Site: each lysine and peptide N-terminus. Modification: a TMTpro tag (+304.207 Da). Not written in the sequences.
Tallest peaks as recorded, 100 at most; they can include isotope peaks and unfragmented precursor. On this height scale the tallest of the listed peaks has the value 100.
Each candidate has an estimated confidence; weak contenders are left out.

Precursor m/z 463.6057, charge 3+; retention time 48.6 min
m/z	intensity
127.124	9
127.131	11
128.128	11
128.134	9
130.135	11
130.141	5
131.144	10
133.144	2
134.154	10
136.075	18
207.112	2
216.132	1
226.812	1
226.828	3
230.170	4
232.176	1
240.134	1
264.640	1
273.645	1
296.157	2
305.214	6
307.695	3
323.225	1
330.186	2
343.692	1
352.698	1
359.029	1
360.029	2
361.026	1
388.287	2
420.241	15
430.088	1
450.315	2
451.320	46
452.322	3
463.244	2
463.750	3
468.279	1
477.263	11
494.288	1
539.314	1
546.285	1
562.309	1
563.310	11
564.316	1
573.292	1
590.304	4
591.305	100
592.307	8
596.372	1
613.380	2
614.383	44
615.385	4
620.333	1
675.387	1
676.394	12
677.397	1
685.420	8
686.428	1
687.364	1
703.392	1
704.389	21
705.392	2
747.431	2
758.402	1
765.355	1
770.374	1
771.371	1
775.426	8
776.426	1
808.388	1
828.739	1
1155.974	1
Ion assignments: b(3) (591.31), y(1) (451.32), y(2) (614.38), b(4) (704.39), imm Y (136.08), b(1) (420.24), a(4) (676.39), reporter (130.14), reporter (128.13), b(2) (477.26), reporter (127.13), a(3) (563.31), reporter (134.15), reporter (131.14), reporter (128.13), reporter (127.12), b(5) (775.43), b(3) isotope (592.31), y(3) (685.42), tag ion (305.21), reporter (130.14), y(2) isotope (615.39), y(2)^2 (307.70), y(1) isotope (452.32), b(4) isotope (705.39), reporter (133.14), a(5) (747.43), a(4) isotope (677.40), b(5)-NH3 (758.40), b(5) isotope (776.43), b(3)-H2O (573.29), y(3) isotope (686.43), b(4)-NH3 (687.36), a(3) isotope (564.32), y(2)-H2O (596.37)
Peptide: N[Deamidated]GNLAYK (0.99)
Elemental formula: C50[13C]14H103N11[15N]4O18
Theoretical neutral mass: 1387.7957 Da
Backbone bonds with an ion: 6 of 6
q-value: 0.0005

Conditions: The digesting enzyme was trypsin. MS instrument: Orbitrap Fusion Lumos.